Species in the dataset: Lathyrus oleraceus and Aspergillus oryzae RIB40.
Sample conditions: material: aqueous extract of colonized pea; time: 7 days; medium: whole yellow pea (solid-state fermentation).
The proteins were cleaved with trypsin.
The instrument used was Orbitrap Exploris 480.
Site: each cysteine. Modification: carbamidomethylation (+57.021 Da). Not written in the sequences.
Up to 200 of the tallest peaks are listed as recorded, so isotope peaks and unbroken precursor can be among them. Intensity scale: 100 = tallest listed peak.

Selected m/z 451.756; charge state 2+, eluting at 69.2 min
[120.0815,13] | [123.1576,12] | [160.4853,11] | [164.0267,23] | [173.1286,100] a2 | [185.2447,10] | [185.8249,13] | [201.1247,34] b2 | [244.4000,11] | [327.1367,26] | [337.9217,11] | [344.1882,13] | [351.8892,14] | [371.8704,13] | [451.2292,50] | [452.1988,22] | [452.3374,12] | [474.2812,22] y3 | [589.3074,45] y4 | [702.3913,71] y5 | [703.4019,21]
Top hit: SLIDIWR
Chance of being right: 0.95
Modified residues: none
Molecular formula: C42H67N11O11
Cleavages seen: 3 of 6
Precursor neutral mass: 901.497 Da
Order taken from the database: S1-L2, I5-R7